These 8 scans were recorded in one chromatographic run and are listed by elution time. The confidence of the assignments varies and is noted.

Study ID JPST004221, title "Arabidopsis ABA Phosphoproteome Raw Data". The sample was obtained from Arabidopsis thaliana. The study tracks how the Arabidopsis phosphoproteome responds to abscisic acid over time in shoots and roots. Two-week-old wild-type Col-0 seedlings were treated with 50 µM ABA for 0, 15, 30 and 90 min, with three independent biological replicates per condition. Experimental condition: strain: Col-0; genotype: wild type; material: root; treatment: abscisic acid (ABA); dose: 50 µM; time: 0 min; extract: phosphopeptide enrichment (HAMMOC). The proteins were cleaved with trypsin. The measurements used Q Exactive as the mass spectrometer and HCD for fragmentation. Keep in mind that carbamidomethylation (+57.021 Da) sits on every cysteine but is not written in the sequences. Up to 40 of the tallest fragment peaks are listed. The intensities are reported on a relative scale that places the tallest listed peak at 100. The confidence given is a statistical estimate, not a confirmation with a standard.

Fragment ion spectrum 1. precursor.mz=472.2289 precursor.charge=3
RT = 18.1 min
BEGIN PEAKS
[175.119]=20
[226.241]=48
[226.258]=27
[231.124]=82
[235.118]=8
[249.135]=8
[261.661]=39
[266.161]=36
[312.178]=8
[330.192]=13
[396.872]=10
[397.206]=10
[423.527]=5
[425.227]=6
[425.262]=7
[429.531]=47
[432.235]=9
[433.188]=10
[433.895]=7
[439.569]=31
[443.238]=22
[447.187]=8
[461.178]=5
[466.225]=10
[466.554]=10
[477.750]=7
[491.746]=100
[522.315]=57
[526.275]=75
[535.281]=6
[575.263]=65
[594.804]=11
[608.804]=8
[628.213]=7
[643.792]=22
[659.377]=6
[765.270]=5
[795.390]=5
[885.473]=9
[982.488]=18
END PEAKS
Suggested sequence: KHPS[Phospho]PEHPLHR [almost certain]
Molecular formula: C59H92N21O18P
Calculated mass: 1413.6667 Da
Precursor error: -1.3 ppm
Residues the ladder does not order: P3-S4, P5-E6
Fragment ions: 526.275 [y9-H3PO4 2+] | 575.263 [y9 2+] | 522.315 [y4] | 429.531 [y10 3+] | 261.661 [y4 2+] | 266.161 [b2] | 439.569 [prec-H3PO4 3+] | 443.238 [y7 2+] | 643.792 [y10 2+] | 175.119 [y1] | 330.192 [y5 2+] | 594.804 [y10-H3PO4 2+] | 466.554 [prec-NH3 3+] | 466.225 [prec-H2O 3+] | 432.235 [b4-H3PO4] | 885.473 [y7] | 447.187 [b7 2+] | 249.135 [b2-NH3] | 312.178 [y2] | 235.118 [internal HP] | 477.750 [y8-H3PO4 2+] | 425.262 [y3] | 628.213 [internal PS[Phospho]PEH] | 659.377 [y5] | 795.390 [b7-H3PO4]

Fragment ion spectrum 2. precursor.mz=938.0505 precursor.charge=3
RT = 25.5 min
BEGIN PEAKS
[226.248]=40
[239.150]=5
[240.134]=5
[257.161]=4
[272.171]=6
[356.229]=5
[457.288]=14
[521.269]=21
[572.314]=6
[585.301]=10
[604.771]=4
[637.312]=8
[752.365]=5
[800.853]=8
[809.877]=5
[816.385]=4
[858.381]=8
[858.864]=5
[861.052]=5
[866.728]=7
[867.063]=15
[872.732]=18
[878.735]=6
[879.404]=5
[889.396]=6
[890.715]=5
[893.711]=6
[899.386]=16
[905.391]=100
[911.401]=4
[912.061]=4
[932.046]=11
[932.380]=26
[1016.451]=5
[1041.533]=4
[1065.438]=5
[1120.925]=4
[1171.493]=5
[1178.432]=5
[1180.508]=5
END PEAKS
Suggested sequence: KQVNDTS[Phospho]EDDTQYS[Phospho]PKEDDGKPR [more likely than not]; KQVNDT[Phospho]SEDDTQYS[Phospho]PKEDDGKPR [less likely]
Localization is not certain.
Fragment ions under the best match: 905.391 [prec-H3PO4 3+] | 932.380 [prec-NH3 3+] | 521.269 [y9 2+] | 457.288 [y4] | 932.046 [prec-H2O 3+] | 585.301 [b5] | 800.853 [y13 2+] | 637.312 [y11-H3PO4 2+] | 272.171 [y2] | 572.314 [y5] | 240.134 [b2-NH3] | 1178.432 [b19 2+] | 356.229 [b3] | 239.150 [b2-H2O] | 1065.438 [y18-H3PO4 2+] | 604.771 [y10 2+] | 816.385 [y7] | 257.161 [b2] | 1041.533 [y9] | 1120.925 [b18 2+]

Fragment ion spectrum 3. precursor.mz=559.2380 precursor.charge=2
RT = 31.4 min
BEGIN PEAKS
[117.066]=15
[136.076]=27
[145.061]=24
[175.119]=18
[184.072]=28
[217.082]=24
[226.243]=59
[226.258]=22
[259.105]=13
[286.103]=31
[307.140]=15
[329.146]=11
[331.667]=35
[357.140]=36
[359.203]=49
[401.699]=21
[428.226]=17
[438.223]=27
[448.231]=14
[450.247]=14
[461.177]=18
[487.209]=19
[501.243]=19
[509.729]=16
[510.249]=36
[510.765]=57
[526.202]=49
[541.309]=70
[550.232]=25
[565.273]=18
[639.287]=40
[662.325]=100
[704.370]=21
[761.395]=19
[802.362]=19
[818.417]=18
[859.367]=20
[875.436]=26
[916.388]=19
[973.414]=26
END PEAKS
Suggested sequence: GSGGGYLS[Phospho]PSR [highly likely]
Molecular formula: C43H69N14O19P
Calculated mass: 1116.4601 Da
Precursor error: +1.2 ppm
Residues the ladder does not order: G1-S2, G5-Y6, P9-S10
Fragment ions: 541.309 [y5-H3PO4] | 526.202 [y4] | 359.203 [y3] | 639.287 [y5] | 510.249 [prec-H3PO4 2+] | 184.072 [b3-H2O] | 136.076 [Imm-Y] | 438.223 [y9-H3PO4 2+] | 875.436 [y9-H3PO4] | 973.414 [y9] | 550.232 [prec-H2O 2+] | 145.061 [b2] | 704.370 [y6-H3PO4] | 859.367 [y7] | 916.388 [y8] | 761.395 [y7-H3PO4] | 487.209 [y9 2+] | 818.417 [y8-H3PO4] | 175.119 [y1] | 461.177 [b6-H2O] | 428.226 [y4-H3PO4] | 117.066 [a2] | 259.105 [b4]

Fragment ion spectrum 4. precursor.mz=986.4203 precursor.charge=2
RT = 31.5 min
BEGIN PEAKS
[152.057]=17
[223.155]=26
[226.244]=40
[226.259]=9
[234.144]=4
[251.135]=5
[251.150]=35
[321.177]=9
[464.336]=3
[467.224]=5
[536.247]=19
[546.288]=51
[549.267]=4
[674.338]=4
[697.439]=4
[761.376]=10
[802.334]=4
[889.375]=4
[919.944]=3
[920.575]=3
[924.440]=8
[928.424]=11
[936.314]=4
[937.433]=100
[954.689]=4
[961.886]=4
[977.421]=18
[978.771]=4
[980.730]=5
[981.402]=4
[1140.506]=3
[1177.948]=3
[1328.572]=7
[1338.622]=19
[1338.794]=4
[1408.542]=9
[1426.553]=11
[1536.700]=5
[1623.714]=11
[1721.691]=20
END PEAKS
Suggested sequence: HISES[Phospho]PTSEYSQPQSSK [almost certain]
Molecular formula: C79H123N22O35P
Calculated mass: 1970.8259 Da
Precursor error: +0.1 ppm
Residues the ladder does not order: H1-I2, S3-E4, P6-T7, S8-E9, S11-Q12, P13-Q14, S16-K17
Fragment ions: 937.433 [prec-H3PO4 2+] | 546.288 [y5] | 251.150 [b2] | 223.155 [a2] | 1721.691 [y15] | 1338.622 [y12] | 536.247 [b5-H3PO4] | 977.421 [prec-H2O 2+] | 1623.714 [y15-H3PO4] | 1426.553 [b12] | 761.376 [y7] | 1408.542 [b12-H2O] | 321.177 [y3] | 924.440 [y8] | 1328.572 [b12-H3PO4] | 467.224 [b4] | 234.144 [y2] | 1140.506 [y10]

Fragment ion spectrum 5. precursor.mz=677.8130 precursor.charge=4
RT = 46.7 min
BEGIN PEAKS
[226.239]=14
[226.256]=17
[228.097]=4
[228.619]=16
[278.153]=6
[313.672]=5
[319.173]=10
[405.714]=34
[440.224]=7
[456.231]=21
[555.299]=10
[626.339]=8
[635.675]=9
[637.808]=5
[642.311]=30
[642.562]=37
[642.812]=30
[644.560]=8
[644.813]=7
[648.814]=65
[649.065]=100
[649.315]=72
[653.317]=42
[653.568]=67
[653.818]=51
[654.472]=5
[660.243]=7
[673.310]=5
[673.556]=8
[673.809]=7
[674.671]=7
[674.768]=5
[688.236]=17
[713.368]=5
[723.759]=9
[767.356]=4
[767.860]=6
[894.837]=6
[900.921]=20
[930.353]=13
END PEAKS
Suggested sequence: SSSECHPLPRPPTSPTS[Phospho]PSAVHGSR [more likely than not]; SSSECHPLPRPPTS[Phospho]PTSPSAVHGSR [less likely]
Localization is not certain.
Fragment ions under the best match: 653.568 [prec-H3PO4 4+ iso1] | 653.818 [prec-H3PO4 4+ iso2] | 653.317 [prec-H3PO4 4+] | 405.714 [y8 2+] | 456.231 [y4] | 900.921 [b17-H3PO4 2+] | 688.236 [b6] | 228.619 [y4 2+] | 555.299 [y5] | 319.173 [y3] | 626.339 [y6] | 673.556 [prec-NH3 4+] | 673.809 [prec-NH3 4+ iso1] | 660.243 [a6] | 440.224 [y9-H3PO4 2+] | 278.153 [y5 2+] | 767.860 [b14 2+ iso1] | 713.368 [y7] | 313.672 [y6 2+] | 767.356 [b14 2+]

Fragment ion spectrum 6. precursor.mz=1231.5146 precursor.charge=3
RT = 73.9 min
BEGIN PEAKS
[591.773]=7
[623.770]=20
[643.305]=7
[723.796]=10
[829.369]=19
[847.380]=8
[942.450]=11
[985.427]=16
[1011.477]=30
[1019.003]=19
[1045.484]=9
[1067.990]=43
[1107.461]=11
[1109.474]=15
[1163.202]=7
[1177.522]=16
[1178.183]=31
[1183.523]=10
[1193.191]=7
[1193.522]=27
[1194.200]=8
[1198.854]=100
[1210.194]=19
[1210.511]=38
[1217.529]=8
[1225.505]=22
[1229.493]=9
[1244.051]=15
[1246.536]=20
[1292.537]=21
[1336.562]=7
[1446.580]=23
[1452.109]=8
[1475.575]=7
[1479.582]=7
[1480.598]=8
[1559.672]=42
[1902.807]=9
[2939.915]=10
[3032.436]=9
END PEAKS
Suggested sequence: VEREEGELS[Phospho]PTGDFEEDNYAVHGENDM[Oxidation]EALSK [highly likely]
Molecular formula: C150H227N40O65PS
Calculated mass: 3691.5145 Da
Precursor error: +2.0 ppm
Residues the ladder does not order: V1-E5, G6-E7, S9-D13, F14-D17, N18-V21, G23-K32
Fragment ions: 1198.854 [prec-H3PO4 3+] | 1011.477 [b9-H3PO4] | 1225.505 [prec-H2O 3+] | 1292.537 [b22 2+] | 1246.536 [y11] | 623.770 [y11 2+] | 829.369 [b7] | 1109.474 [y10] | 942.450 [b8] | 1107.461 [y19 2+] | 1229.493 [y11-NH3] | 1045.484 [y10-CH4SO] | 847.380 [y15 2+] | 1479.582 [b13] | 591.773 [y11-CH4SO 2+] | 643.305 [b5] | 1336.562 [b24-H3PO4 2+]

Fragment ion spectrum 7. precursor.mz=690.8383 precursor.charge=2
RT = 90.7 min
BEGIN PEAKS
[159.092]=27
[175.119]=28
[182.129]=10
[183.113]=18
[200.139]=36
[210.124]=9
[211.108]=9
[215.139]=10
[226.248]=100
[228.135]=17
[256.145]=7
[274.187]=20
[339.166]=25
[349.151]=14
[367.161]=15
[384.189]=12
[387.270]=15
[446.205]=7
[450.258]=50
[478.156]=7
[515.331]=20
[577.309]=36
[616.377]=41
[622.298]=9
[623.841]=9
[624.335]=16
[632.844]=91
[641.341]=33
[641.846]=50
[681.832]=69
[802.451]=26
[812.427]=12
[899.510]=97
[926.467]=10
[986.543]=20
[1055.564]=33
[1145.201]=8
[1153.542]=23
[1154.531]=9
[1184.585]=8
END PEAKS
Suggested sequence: QVS[Phospho]SPWTQIVR [highly likely]; QVSS[Phospho]PWTQIVR [less likely]
Localization is not certain.
Molecular formula: C58H94N17O20P
Calculated mass: 1379.6599 Da
Precursor error: +1.6 ppm
Residues the ladder does not order: Q1-V2
Fragment ions under the best match: 899.510 [y7] | 681.832 [prec-H2O 2+] | 641.846 [prec-H3PO4 2+] | 450.258 [y7 2+] | 616.377 [y5] | 200.139 [a2] | 1055.564 [y9-H3PO4] | 175.119 [y1] | 159.092 [Imm-W] | 802.451 [y6] | 1153.542 [y9] | 274.187 [y2] | 986.543 [y8] | 515.331 [y4] | 228.135 [b2] | 387.270 [y3] | 384.189 [b4-H3PO4] | 211.108 [b2-NH3] | 210.124 [b2-H2O]

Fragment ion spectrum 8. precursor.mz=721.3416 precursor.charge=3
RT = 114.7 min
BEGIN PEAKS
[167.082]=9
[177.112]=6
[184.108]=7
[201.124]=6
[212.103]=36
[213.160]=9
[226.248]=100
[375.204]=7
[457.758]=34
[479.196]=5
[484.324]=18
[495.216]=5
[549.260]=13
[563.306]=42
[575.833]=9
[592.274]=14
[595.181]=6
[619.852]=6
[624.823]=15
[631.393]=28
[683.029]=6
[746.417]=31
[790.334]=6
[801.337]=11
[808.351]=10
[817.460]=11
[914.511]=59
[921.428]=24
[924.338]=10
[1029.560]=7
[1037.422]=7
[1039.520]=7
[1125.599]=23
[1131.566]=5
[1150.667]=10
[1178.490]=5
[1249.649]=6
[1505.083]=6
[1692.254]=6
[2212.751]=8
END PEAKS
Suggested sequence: AS[Phospho]SGPDLSEIPNPADFPVIR [about even]; ASS[Phospho]GPDLSEIPNPADFPVIR [about even]; ASSGPDLS[Phospho]EIPNPADFPVIR [less likely]
Localization is not certain.
Fragment ions under the best match: 914.511 [y8] | 563.306 [y10 2+] | 212.103 [internal PN] | 457.758 [y8 2+] | 746.417 [y6] | 631.393 [y5] | 1125.599 [y10] | 484.324 [y4] | 817.460 [y7] | 924.338 [b9] | 213.160 [internal VI] | 1037.422 [b10] | 184.108 [internal PN-CO] | 201.124 [internal LS] | 619.852 [y11 2+] | 595.181 [b6]